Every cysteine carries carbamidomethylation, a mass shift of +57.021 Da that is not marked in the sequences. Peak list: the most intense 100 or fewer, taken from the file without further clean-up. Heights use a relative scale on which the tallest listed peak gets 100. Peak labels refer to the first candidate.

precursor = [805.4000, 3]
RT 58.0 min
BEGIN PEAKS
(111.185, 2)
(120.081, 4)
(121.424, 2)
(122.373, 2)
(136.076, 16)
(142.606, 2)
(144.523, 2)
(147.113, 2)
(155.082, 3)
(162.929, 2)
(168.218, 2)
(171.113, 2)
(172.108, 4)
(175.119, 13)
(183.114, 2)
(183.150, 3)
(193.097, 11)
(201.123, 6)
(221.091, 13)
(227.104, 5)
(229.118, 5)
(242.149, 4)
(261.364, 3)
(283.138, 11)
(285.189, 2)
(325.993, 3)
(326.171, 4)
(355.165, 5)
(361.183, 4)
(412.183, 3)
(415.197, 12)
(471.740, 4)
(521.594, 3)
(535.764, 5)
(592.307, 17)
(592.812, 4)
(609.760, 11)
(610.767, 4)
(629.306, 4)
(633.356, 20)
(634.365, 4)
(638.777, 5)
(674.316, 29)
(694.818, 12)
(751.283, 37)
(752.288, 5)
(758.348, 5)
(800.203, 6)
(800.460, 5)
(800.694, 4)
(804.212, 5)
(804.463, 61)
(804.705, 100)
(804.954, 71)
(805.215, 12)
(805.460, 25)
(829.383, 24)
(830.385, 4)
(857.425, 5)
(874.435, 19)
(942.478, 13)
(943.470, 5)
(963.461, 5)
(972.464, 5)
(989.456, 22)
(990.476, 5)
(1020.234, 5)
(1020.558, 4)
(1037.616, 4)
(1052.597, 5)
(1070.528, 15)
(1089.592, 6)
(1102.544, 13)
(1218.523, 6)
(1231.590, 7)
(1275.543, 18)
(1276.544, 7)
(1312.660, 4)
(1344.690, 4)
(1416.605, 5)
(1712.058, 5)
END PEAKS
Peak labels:
y1 175.119
y3 361.183
y6 674.316
y8 874.435
y9 989.456
y10 1102.544
y11 1231.590
y12 1344.690
b5 629.306
b6 758.348
b7 829.383
b7^2 415.197
b8 942.478
b8^2 471.740
b9 1070.528
b9^2 535.764
b10^2 592.307
b11 1312.660
y8-17 857.425
internal TV-18 183.114
internal TV 201.123
internal LD 229.118
internal IQ 242.149
internal DPL 326.171
b10^2 isotope 592.812
b7 isotope 830.385
Sequences that fit:
1. RM(ox)DPLEAIQLELDTVNAQADR, probability 0.90
Formula: C100H168N30O37S
Calculated monoisotopic mass: 2413.1907 Da
Precursor error: -5.2 ppm
Intensity explained: 30%
Bond coverage: 12 of 20
Taxon: Homo sapiens
Precursor neutral mass: 2413.178 Da
Order taken from the database: R1-L5, T14-V15, N16-Q18, A19-D20

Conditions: The origin of the sample is Homo sapiens. These are HCD spectra.